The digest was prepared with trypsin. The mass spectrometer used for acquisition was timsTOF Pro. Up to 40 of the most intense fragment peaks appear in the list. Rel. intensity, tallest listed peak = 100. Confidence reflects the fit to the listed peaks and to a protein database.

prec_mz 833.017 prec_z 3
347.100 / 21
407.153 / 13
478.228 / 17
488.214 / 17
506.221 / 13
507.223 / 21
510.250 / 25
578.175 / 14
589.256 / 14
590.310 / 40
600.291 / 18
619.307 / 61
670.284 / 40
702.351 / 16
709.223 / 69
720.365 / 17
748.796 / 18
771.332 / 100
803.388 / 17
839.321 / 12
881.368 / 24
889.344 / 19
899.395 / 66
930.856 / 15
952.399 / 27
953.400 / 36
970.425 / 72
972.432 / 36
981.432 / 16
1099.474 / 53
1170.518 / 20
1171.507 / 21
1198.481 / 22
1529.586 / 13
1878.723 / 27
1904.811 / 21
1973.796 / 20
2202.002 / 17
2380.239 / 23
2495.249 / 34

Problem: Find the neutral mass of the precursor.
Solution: A neutral mass of 2496.029 Da follows from (m/z − 1.00728) × 3.

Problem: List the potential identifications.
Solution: GYGEVLTTC(+57.02)C(+57.02)GEAEAQTC(+57.02)FDTK 0.99

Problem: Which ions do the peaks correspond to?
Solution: int C(+57.02)GE (347.10), b4 (407.15), a5 (478.23), b5-H2O (488.21), b5 (506.22), y4 (510.25), b6 (619.31), y5 (670.28), b7-H2O (702.35), y6 (771.33), b8-H2O (803.39), y15++ (889.34), y7 (899.40), y16-H2O++ (930.86), y8-NH3 (953.40), y8 (970.43), b9 (981.43), y9 (1099.47), y10 (1170.52), b11 (1198.48), y16 (1878.72), y17-H2O (1973.80)